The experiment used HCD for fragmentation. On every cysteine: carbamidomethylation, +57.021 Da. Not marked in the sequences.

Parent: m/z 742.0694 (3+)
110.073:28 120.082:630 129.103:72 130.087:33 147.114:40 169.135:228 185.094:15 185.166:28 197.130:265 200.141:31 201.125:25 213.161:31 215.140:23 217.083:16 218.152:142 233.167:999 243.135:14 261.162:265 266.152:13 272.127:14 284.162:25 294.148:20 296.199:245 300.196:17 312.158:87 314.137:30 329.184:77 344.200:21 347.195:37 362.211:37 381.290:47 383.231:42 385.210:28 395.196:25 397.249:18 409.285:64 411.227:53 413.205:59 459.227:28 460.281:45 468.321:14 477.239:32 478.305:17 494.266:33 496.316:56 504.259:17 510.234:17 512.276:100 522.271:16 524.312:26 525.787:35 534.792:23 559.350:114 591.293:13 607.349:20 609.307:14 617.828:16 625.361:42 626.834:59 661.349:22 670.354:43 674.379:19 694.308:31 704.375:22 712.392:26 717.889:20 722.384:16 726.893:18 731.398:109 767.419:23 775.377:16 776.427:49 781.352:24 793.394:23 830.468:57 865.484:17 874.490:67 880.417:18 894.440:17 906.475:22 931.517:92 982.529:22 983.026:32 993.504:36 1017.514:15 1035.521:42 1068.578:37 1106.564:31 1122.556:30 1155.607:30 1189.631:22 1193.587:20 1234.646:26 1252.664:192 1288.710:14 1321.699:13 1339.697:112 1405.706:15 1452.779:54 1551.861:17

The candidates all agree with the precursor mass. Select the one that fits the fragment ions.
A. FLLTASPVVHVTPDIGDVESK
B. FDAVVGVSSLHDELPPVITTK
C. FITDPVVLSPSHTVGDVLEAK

(C)

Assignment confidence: 99%
Explained peaks:
mz,ion
147.11,y1
218.15,y2
347.20,y3
460.28,y4
559.35,y5
674.38,y6
731.40,y7
830.47,y8
931.52,y9
1068.58,y10
534.79,y10++
1155.61,y11
1252.66,y12
626.83,y12++
1339.70,y13
670.35,y13++
1452.78,y14
726.89,y14++
1551.86,y15
776.43,y15++
874.49,y17++
982.53,y19++
261.16,b2
362.21,b3
477.24,b4
129.10,y1-H2O
130.09,y1-NH3
200.14,y2-H2O
201.13,y2-NH3
329.18,y3-H2O
525.79,y10-H2O++
1234.65,y12-H2O
617.83,y12-H2O++
661.35,y13-H2O++
717.89,y14-H2O++
767.42,y15-H2O++
865.48,y17-H2O++
344.20,b3-H2O
459.23,b4-H2O
233.17,a2
169.14,PV-CO internal
185.09,SP internal
185.17,VL-CO internal
197.13,PV internal
213.16,VL internal
215.14,IT internal
217.08,TD internal
243.14,LE internal
272.13,SPS internal
296.20,PVV internal
300.20,VLS internal
312.16,DPV internal
314.14,TDP internal
385.21,LSPS internal
397.25,VLSP internal
409.29,PVVL internal
411.23,DPVV internal
413.21,TDPV internal
496.32,PVVLS internal
522.27,PSHTV internal
110.07,imm(H)
120.08,imm(F)
983.03,y19++ 13C